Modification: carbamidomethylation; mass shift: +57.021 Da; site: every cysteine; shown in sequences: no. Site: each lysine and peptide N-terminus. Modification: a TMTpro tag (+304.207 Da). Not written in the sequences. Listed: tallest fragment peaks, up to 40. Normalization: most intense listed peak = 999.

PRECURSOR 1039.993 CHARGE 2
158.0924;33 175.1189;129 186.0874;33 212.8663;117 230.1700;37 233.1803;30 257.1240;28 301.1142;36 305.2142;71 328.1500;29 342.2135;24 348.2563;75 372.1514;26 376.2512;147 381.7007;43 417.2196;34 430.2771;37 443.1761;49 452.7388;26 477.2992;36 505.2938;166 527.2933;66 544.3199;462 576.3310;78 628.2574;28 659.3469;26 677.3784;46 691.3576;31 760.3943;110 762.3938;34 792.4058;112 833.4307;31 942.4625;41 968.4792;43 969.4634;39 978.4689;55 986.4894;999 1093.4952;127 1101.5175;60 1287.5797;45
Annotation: [(175.1189, "y1 +R"), (430.2771, "y4 +AAL"), (544.3199, "y5 +N"), (659.3469, "y6 +D"), (760.3943, "y7 +T"), (986.4894, "y9 +PE"), (1101.5175, "y10 +D"), (1287.5797, "y12 +AD"), (376.2512, "b1 +A"), (505.2938, "b2 +E"), (576.3310, "b3 +A"), (677.3784, "b4 +T"), (792.4058, "b5 +D"), (978.4689, "b7 +AD"), (1093.4952, "b8 +D"), (158.0924, "y1-NH3"), (342.2135, "y3-NH3"), (527.2933, "y5-NH3"), (968.4792, "y9-H2O"), (969.4634, "y9-NH3"), (348.2563, "a1"), (477.2992, "a2"), (186.0874, "internal-NA"), (257.1240, "internal-NAA"), (301.1142, "internal-DNA"), (328.1500, "internal-PET"), (372.1514, "internal-DNAA"), (443.1761, "internal-DPET"), (628.2574, "internal-PETDNA"), (305.2142, "whole tag")]
Candidate: AEATDADDPETDNAALR - 0.99
Mods: only the fixed ones | Elemental formula: C78[13C]7H136N22[15N]2O36 | Theoretical neutral mass: 2077.9725 Da | Intensity explained: 88% | Bonds covered: 12 of 16 | Protein match: Cadherin-15 (Cdh15, Q75NI5) | Residues the ladder does not order: A6-D7, P9-E10, A14-L16

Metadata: Origin (species): Rattus norvegicus. Sample details: material: whole brain. Cleaved with trypsin. Data were collected with HCD fragmentation on Orbitrap Fusion.